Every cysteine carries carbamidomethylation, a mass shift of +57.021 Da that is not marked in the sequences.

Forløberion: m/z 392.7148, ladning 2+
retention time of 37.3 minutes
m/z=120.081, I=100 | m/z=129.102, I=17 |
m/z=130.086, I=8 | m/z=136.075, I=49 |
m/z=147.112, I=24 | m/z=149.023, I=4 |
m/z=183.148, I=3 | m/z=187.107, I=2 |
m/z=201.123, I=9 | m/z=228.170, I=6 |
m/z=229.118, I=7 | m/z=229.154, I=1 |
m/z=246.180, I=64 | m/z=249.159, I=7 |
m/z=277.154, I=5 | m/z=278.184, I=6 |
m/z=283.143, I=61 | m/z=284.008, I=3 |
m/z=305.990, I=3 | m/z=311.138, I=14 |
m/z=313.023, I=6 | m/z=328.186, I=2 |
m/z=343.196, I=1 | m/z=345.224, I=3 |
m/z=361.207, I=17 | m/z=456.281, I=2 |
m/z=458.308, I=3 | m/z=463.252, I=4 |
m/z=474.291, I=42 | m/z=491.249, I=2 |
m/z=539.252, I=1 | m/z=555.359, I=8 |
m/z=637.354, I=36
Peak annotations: 147.112 y1 +K, 246.180 y2 +V, 361.207 y3 +D, 474.291 y4 +I, 637.354 y5 +Y, 311.138 b2 +FY, 539.252 b4 +ID, 129.102 y1-H2O, 130.086 y1-NH3, 228.170 y2-H2O, 229.154 y2-NH3, 343.196 y3-H2O, 456.281 y4-H2O, 283.143 a2, 201.123 internal ID-CO, 229.118 internal ID, 249.159 internal YI-CO, 277.154 internal YI, 328.186 internal IDV, 491.249 internal YIDV, 120.081 F immonium, 136.075 Y immonium
Interpretation: FYIDVK
Posterior probability: 0.80
Other contenders: FYLDVK (confidence 0.15)

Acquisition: Sample origin: Homo sapiens. The digestion used trypsin. The experiment used HCD for fragmentation.